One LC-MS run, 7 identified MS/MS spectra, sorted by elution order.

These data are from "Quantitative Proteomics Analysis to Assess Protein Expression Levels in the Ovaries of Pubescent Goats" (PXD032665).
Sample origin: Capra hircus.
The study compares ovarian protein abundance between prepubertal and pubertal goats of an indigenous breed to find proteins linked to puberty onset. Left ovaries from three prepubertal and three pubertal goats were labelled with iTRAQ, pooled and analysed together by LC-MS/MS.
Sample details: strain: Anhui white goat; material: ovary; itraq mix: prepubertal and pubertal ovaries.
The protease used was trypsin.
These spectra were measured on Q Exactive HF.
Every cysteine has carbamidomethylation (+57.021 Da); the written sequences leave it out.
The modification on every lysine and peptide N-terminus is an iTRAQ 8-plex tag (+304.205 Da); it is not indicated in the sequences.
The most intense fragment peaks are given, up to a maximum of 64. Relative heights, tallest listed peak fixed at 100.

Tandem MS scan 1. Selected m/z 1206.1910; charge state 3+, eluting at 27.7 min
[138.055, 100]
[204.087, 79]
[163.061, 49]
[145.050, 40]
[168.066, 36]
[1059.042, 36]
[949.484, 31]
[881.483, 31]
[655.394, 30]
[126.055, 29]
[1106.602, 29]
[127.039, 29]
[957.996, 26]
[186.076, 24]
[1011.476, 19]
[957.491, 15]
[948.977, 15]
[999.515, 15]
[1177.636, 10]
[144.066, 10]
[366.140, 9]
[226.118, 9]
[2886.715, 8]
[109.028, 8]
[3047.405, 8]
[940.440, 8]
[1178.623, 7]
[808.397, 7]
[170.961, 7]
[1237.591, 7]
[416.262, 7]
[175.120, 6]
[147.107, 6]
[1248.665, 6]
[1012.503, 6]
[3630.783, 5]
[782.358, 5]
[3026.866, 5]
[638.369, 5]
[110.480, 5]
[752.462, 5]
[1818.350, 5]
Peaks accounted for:
138.055 oxonium HexNAc fragment
144.066 oxonium HexNAc fragment
168.066 oxonium HexNAc-2H2O
175.120 y1
186.076 oxonium HexNAc-H2O
204.087 oxonium HexNAc
226.118 internal PQ
366.140 oxonium HexHexNAc
416.262 y4
638.369 y7-NH3
655.394 y7
808.397 b5
881.483 y9
957.491 Y0++
957.996 Y0++ M+1
1059.042 Y1++
1106.602 y11
1177.636 y12
1248.665 y13
Rank 1: N[+1702.5813]CSAAPQPEPAAGLAR
Reliability: fairly confident, 90%
Error: -0.9 ppm; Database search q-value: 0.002; Protein's organism: Capra hircus

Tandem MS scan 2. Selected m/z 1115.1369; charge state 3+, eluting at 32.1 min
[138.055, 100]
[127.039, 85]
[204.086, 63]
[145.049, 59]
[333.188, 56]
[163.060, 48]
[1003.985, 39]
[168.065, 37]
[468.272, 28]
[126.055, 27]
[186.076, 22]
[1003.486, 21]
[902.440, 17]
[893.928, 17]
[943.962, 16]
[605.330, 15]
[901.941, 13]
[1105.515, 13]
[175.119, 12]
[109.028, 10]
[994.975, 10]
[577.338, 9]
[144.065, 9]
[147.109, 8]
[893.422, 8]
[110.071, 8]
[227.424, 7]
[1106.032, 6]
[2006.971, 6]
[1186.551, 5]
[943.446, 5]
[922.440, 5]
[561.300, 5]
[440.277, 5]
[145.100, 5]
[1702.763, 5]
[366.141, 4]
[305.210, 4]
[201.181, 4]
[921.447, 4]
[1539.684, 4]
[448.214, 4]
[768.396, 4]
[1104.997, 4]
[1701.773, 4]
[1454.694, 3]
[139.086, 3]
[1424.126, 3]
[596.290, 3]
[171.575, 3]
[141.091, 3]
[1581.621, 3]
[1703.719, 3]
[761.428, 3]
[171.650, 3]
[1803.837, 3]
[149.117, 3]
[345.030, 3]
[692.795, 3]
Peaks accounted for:
110.071 imm. H
138.055 oxonium HexNAc fragment
144.065 oxonium HexNAc fragment
168.065 oxonium HexNAc-2H2O
175.119 y1
186.076 oxonium HexNAc-H2O
204.086 oxonium HexNAc
305.210 cleaved tag
333.188 y3
366.141 oxonium HexHexNAc
440.277 a1
448.214 y4
468.272 b1
561.300 y5
577.338 a2
605.330 b2
761.428 y7
768.396 b3
901.941 Y0++
902.440 Y0++ M+1
921.447 y8
1003.486 Y1++
1003.985 Y1++ M+1
Rank 1: YHYN[+1540.5285]CSLLDGTR
Reliability: fairly confident, 90%
Error: -3.6 ppm; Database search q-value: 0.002

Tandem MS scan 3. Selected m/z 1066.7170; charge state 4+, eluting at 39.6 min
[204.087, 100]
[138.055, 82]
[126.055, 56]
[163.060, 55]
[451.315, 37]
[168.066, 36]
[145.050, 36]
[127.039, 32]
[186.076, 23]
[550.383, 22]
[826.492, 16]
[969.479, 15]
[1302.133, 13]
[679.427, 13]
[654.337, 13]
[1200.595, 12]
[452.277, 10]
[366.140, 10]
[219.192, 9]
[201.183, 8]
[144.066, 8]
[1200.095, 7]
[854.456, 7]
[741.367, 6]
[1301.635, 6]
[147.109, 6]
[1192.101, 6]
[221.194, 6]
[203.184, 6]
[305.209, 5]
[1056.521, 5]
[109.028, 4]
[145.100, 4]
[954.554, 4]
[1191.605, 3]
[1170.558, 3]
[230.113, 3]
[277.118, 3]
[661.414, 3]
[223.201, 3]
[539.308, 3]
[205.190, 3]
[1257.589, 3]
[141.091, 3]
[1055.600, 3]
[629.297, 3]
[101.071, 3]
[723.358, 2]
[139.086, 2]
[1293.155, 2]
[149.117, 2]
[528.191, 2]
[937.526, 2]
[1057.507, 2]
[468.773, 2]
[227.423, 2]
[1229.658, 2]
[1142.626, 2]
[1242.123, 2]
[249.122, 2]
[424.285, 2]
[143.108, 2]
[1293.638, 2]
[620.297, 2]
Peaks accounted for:
101.071 imm. Q
138.055 oxonium HexNAc fragment
144.066 oxonium HexNAc fragment
168.066 oxonium HexNAc-2H2O
186.076 oxonium HexNAc-H2O
204.087 oxonium HexNAc
230.113 internal TQ
249.122 internal FE-CO
277.118 internal FE
305.209 cleaved tag
366.140 oxonium HexHexNAc
424.285 a1
451.315 y1
452.277 b1
468.773 y5-H2O++
528.191 oxonium Hex2HexNAc
539.308 b2
550.383 y2
654.337 b3
661.414 y3-H2O
679.427 y3
723.358 b4-H2O
741.367 b4
826.492 y4
854.456 b5
937.526 y5-NH3
954.554 y5
969.479 b6
1055.600 y6
1056.521 b7
1142.626 y7
1170.558 b8
1200.095 Y0++
1200.595 Y0++ M+1
1229.658 y8
1257.589 b9
1301.635 Y1++
1302.133 Y1++ M+1
Rank 1: FSDSLDSN[+1864.6342]SSTQFEVK
Reliability: fairly confident, 90%
Error: -1.6 ppm; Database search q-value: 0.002

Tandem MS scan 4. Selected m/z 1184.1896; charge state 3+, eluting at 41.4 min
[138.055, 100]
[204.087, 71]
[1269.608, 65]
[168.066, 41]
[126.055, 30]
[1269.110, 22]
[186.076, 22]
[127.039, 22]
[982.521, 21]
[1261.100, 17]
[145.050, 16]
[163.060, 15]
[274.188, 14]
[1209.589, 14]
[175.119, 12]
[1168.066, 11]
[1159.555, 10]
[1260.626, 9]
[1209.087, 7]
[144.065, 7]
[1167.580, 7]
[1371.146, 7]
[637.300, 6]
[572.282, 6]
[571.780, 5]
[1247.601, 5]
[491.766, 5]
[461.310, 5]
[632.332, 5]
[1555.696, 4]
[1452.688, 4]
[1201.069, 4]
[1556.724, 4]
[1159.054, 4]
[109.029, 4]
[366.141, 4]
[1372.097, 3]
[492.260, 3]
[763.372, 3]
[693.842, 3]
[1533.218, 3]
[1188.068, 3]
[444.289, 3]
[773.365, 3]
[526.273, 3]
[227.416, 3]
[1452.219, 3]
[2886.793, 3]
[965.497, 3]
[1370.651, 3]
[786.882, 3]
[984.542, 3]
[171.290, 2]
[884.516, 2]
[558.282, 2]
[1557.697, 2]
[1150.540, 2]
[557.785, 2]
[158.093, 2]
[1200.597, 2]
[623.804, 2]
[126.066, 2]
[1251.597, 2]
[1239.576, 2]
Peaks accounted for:
138.055 oxonium HexNAc fragment
144.065 oxonium HexNAc fragment
158.093 y1-NH3
168.066 oxonium HexNAc-2H2O
175.119 y1
186.076 oxonium HexNAc-H2O
204.087 oxonium HexNAc
274.188 y2
366.141 oxonium HexHexNAc
461.310 b1
491.766 b6++
571.780 b7++
572.282 b7++ M+1
632.332 y5
637.300 b8++
693.842 b9++
763.372 y6
965.497 b6-NH3
982.521 b6
1167.580 Y0++
1269.110 Y1++
1370.651 Y2++
1371.146 Y2++ M+1
Rank 1: RGTFTDCMLAN[+1216.4229]MTQEVR
Reliability: fairly confident, 90%
Error: +0.2 ppm; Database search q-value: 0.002; Protein's organism: Capra hircus

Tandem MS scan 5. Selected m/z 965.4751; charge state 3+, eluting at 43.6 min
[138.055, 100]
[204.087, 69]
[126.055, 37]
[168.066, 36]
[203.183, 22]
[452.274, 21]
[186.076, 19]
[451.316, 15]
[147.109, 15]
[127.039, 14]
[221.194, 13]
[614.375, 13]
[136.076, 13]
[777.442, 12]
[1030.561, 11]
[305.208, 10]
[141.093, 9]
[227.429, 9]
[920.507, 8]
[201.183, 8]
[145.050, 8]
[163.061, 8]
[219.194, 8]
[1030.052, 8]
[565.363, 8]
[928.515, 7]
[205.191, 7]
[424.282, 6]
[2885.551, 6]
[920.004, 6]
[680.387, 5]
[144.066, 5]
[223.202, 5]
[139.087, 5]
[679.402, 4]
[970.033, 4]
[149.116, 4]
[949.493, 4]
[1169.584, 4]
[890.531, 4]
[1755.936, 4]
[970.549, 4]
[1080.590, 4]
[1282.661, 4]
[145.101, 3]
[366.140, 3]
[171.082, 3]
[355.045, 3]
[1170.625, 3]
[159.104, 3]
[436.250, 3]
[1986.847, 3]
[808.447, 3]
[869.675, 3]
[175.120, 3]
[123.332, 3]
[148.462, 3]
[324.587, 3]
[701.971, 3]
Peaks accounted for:
136.076 imm. Y
138.055 oxonium HexNAc fragment
144.066 oxonium HexNAc fragment
168.066 oxonium HexNAc-2H2O
186.076 oxonium HexNAc-H2O
204.087 oxonium HexNAc
366.140 oxonium HexHexNAc
424.282 a1
451.316 y1
452.274 b1
565.363 b2
614.375 y2
679.402 b3
777.442 y3
808.447 b4
890.531 y4
928.515 Y0++
949.493 b6-NH3
1030.052 Y1++
1030.561 Y1++ M+1
Rank 1: FLNESAIYYK carrying about 1038 Da of N-glycan of unsettled composition
Reliability: fairly confident, 90%

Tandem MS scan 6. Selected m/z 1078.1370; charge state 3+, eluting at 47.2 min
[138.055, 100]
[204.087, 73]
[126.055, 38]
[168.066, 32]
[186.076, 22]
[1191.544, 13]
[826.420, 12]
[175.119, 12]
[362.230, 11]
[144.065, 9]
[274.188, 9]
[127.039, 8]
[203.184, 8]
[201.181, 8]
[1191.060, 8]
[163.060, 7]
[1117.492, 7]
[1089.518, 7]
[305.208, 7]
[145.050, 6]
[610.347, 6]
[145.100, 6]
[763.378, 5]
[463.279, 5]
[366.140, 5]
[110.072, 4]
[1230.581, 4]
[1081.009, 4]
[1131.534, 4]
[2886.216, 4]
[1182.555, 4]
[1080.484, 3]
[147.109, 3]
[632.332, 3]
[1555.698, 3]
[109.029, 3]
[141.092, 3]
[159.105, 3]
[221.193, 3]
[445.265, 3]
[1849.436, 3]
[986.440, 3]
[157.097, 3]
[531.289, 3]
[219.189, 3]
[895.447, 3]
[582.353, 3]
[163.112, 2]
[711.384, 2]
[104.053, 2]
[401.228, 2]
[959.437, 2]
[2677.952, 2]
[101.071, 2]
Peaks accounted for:
101.071 imm. Q
104.053 imm. M
138.055 oxonium HexNAc fragment
144.065 oxonium HexNAc fragment
168.066 oxonium HexNAc-2H2O
175.119 y1
186.076 oxonium HexNAc-H2O
204.087 oxonium HexNAc
274.188 y2
305.208 cleaved tag
362.230 b1
366.140 oxonium HexHexNAc
445.265 b2-H2O
463.279 b2
531.289 y4
582.353 a3
610.347 b3
632.332 y5
711.384 b4
763.378 y6
826.420 b5
986.440 b6
1089.518 Y0++
1117.492 b7
1191.060 Y1++
1230.581 b8
Rank 1: GTFTDCMLAN[+1054.3700]MTQEVR
Reliability: fairly confident, 90%
Error: -0.9 ppm; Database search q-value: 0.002; Protein's organism: Capra hircus

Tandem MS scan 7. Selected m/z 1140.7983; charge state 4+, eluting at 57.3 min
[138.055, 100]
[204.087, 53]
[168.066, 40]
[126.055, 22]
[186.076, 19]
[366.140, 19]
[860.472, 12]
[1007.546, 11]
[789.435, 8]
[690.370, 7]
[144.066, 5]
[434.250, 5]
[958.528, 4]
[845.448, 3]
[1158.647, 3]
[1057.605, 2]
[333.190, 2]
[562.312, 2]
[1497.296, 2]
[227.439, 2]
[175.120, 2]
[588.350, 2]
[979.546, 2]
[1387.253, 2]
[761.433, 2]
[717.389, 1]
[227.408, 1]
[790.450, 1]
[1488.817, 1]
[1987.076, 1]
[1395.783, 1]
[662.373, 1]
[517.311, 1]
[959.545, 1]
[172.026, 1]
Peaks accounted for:
138.055 oxonium HexNAc fragment
144.066 oxonium HexNAc fragment
168.066 oxonium HexNAc-2H2O
175.120 y1
186.076 oxonium HexNAc-H2O
204.087 oxonium HexNAc
333.190 y3
366.140 oxonium HexHexNAc
434.250 b1
517.311 y5
562.312 b2
588.350 y6
662.373 a3
690.370 b3
717.389 y7
789.435 b4
845.448 y8
860.472 b5
958.528 y9
979.546 a6
1007.546 b6
1057.605 y10
1158.647 y11
1395.783 Y0++
1497.296 Y1++
Rank 1: EQQVAFPLTSNLTVIQEALASAR with an N-glycan of about 1769 Da, composition not settled, taking the precursor as the M+1 isotope peak
Reliability: fairly confident, 90%